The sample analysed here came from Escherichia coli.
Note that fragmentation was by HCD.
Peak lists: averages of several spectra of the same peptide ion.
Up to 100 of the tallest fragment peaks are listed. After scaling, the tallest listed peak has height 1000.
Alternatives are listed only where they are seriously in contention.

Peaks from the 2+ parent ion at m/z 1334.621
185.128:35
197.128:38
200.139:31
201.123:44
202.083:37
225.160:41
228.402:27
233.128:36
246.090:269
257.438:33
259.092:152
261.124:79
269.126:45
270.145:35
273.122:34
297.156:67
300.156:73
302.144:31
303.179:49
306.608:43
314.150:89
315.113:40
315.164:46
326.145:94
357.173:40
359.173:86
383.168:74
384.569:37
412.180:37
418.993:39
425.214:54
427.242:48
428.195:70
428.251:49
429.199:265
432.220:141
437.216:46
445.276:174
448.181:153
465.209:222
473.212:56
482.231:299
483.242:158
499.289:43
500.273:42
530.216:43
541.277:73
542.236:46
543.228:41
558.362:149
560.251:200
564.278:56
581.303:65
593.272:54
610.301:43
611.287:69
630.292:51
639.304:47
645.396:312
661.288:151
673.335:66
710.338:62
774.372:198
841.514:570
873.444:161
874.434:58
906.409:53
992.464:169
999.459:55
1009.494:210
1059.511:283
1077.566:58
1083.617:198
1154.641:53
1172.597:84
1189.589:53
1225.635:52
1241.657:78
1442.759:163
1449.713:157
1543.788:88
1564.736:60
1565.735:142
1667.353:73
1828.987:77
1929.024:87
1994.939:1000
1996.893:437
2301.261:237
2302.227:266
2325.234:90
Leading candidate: MNLNSIPAFDDN[Deamidated]YIWVLNDEAGR (confidence 0.80) or MNLN[Deamidated]SIPAFDDNYIWVLNDEAGR (confidence 0.15)
Source protein: Hydroxyacylglutathione hydrolase GloB (gloB, P0AC84)
Assignments for the first candidate: 246.090 is b2 | 303.179 is y3 | 359.173 is b3 | 432.220 is y4 | 473.212 is b4 | 530.216 is y5-NH3 | 542.236 is b5-H2O | 543.228 is b5-NH3 | 560.251 is b5 | 661.288 is y6 | 673.335 is b6 | 774.372 is y7 | 873.444 is y8 | 874.434 is y8 isotope | 1059.511 is y9 | 1172.597 is y10 | 1565.735 is y13